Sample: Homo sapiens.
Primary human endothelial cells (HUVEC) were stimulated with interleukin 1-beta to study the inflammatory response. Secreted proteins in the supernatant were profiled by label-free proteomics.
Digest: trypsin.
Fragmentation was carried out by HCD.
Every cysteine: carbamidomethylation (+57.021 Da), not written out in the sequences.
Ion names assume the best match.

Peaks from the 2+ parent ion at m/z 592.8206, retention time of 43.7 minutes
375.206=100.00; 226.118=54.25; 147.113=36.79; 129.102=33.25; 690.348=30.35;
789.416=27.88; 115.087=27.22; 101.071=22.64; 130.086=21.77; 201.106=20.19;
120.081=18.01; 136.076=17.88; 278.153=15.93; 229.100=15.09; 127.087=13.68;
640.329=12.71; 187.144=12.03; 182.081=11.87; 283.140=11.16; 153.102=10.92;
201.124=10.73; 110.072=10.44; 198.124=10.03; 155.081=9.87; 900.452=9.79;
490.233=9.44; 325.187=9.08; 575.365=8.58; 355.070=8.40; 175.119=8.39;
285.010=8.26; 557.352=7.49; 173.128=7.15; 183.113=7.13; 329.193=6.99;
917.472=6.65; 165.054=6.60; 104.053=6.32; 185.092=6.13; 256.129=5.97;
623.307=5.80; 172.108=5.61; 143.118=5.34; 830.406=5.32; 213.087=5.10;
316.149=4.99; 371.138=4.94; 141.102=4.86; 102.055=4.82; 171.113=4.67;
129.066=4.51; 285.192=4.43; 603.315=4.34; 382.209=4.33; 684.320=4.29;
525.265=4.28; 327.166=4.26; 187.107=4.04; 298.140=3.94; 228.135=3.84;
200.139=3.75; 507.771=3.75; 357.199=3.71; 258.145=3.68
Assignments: 101.071 -> immonium Q, 104.053 -> immonium M, 129.102 -> y1-H2O, 130.086 -> y1-NH3, 143.118 -> a2, 147.113 -> y1, 153.102 -> b2-H2O, 171.113 -> b2, 278.153 -> y2, 283.140 -> GPQ internal, 298.140 -> SLD-H2O internal, 316.149 -> SLD internal, 325.187 -> PQV internal, 375.206 -> y3, 382.209 -> GPQV internal, 490.233 -> y4, 507.771 -> y9++, 603.315 -> y5, 640.329 -> PQVSLD internal, 690.348 -> y6, 789.416 -> y7, 900.452 -> y8-NH3, 917.472 -> y8
Best candidate: LGPQVSLDPMK
Confidence in the match: 0.99
Molecular formula: C52H89N13O16S; Precursor error: -0.4 ppm; Source protein: Lysyl oxidase homolog 2 (LOXL2, Q9Y4K0); Position in protein: 277-287